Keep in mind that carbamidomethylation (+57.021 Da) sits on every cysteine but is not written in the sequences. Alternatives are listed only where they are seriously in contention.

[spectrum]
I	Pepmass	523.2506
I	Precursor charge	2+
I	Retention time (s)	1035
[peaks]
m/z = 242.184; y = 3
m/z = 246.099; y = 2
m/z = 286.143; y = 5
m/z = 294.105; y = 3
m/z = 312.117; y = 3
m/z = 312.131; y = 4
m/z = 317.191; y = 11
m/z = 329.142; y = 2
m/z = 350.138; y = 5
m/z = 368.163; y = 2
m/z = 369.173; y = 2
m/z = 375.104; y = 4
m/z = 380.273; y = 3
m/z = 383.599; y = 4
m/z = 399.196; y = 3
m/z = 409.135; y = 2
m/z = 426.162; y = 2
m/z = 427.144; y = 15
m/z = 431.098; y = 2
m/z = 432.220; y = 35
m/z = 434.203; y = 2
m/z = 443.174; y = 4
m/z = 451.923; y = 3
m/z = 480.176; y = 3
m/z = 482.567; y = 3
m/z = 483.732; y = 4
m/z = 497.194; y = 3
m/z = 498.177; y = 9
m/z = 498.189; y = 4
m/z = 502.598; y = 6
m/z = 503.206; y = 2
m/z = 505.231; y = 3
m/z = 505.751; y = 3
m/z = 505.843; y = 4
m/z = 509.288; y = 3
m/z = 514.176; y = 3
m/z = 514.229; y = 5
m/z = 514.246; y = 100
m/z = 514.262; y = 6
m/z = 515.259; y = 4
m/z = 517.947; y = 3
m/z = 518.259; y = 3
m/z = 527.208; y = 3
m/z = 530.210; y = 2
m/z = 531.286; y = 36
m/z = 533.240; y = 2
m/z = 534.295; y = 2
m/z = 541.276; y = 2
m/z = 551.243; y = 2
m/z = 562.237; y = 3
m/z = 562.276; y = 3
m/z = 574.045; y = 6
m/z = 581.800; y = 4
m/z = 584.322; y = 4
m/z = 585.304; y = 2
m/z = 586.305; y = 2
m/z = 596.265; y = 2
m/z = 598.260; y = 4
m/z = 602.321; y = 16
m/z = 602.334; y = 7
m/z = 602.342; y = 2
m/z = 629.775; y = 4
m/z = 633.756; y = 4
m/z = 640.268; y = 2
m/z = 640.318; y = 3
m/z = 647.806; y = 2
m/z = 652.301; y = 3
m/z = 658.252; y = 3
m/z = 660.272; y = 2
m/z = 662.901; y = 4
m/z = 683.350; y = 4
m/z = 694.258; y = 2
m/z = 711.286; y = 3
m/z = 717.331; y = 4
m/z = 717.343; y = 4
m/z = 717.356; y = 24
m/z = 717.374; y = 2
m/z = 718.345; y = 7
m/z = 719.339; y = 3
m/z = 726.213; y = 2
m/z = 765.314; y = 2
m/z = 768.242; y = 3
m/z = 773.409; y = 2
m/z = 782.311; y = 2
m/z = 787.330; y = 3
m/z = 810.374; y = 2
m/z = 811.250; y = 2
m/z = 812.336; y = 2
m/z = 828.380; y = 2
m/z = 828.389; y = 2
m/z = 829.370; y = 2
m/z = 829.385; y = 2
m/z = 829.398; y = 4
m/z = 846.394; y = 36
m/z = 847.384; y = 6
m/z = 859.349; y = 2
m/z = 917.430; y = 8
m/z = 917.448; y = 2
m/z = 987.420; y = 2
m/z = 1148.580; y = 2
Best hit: QAEDAVDAAR (confidence 99%)
PTMs: none | Mass error: +2.9 ppm | Bonds covered: 7 of 9 | Source protein: Ketoisovalerate oxidoreductase subunit VorA (NEF87_002421, A0ABY6HRK0) | Location: 286-295 | Taxon: Candidatus Lokiarchaeum
Assigned peaks: y_3 317.19 | y_4 432.22 | y_5 531.29 | y_6 602.32 | y_7 717.36 | y_8 846.39 | y_9 917.43 | b_3 329.14 | y_5-NH3 514.26 | y_6-H2O 584.32 | y_6-NH3 585.30 | y_8-H2O 828.39 | y_8-NH3 829.37 | b_3-NH3 312.12 | b_4-H2O 426.16 | b_4-NH3 427.14 | b_5-H2O 497.19 | b_5-NH3 498.19 | b_6-H2O 596.27 | b_7-H2O 711.29 | precursor-H2O++ 514.25

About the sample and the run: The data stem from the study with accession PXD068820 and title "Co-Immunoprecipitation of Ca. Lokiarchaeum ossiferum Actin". Sample: Candidatus Lokiarchaeum ossiferum. Proteolytic enzyme: trypsin. The spectra were recorded on timsTOF HT.